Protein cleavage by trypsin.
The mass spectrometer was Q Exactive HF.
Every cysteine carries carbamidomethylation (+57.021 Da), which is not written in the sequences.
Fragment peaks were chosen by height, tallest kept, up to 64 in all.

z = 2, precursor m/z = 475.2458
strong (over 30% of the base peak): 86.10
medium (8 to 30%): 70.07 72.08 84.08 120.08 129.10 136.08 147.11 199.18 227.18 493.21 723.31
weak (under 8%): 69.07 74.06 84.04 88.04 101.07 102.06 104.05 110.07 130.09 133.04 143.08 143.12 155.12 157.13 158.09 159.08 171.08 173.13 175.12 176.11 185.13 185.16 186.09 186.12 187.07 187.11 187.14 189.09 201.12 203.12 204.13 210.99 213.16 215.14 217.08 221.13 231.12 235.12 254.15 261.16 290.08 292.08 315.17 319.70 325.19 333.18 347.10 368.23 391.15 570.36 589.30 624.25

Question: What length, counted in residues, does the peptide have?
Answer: A total of 8 residues.

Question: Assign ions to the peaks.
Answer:
mz,ion
86.10,immonium L/I
199.18,a2
72.08,immonium V
129.10,y1-H2O
723.31,y6
147.11,y1
84.08,immonium K-NH3
493.21,y4
227.18,b2
204.13,y2
187.11,y2-NH3
624.25,y5
185.16,IV-CO internal
104.05,immonium M
130.09,y1-NH3
290.08,CE internal
315.17,y3-H2O
333.18,y3
84.04,immonium E-H2O
133.04,immonium C(cam)
231.12,VM internal
102.06,immonium E
203.12,VM-CO internal
186.12,y2-H2O
391.15,VMC internal
159.08,EG-CO internal
213.16,IV internal
187.07,EG internal
347.10,CEG internal
292.08,MC internal

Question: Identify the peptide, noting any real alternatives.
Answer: IIVMCEGK
P(correct): 99%

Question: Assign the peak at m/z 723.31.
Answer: Ion y6 is the peak at m/z 723.31: the last 6 residues (VMCEGK), charge 1+.

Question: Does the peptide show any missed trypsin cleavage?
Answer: No.